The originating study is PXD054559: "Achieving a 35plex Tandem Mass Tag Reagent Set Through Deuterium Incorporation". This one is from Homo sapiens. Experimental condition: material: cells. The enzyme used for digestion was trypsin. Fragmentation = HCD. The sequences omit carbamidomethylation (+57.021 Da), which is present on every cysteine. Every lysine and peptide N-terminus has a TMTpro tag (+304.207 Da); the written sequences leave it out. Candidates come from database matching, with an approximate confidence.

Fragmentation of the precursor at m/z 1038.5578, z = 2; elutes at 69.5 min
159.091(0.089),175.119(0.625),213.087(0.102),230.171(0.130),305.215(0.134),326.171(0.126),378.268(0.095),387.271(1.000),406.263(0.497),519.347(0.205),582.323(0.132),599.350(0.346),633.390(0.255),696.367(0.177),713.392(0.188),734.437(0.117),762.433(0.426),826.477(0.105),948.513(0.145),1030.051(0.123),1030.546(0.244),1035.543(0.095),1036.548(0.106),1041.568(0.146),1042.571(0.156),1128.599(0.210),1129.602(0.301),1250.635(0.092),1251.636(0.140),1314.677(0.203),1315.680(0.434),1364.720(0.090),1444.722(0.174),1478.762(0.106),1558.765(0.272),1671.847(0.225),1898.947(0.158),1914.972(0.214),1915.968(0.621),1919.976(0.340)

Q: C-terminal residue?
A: Arginine, R.

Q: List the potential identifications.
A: TLNEWSSQINPDLVR - firm, 99%

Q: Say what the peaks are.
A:
- Imm-W, 159.091
- y1, 175.119
- PD internal, 213.087
- whole tag, 305.215
- PDL internal, 326.171
- a1, 378.268
- y3, 387.271
- b1, 406.263
- b2, 519.347
- y5-NH3, 582.323
- y5, 599.350
- b3, 633.390
- y6-NH3, 696.367
- y6, 713.392
- a4, 734.437
- b4, 762.433
- y7, 826.477
- b5, 948.513
- p-NH3^2, 1030.051
- p-NH3^2+i, 1030.546
- b6, 1035.543
- b6+i, 1036.548
- y9, 1041.568
- y9+i, 1042.571
- y10, 1128.599
- b8, 1250.635
- b8+i, 1251.636
- y11, 1314.677

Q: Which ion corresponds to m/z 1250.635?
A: At m/z 1250.635 the ion is b8, which denotes the first 8 residues (TLNEWSSQ), charge 1+.

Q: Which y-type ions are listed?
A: y1, y3, y5, y6, y7, y9, y10 and y11.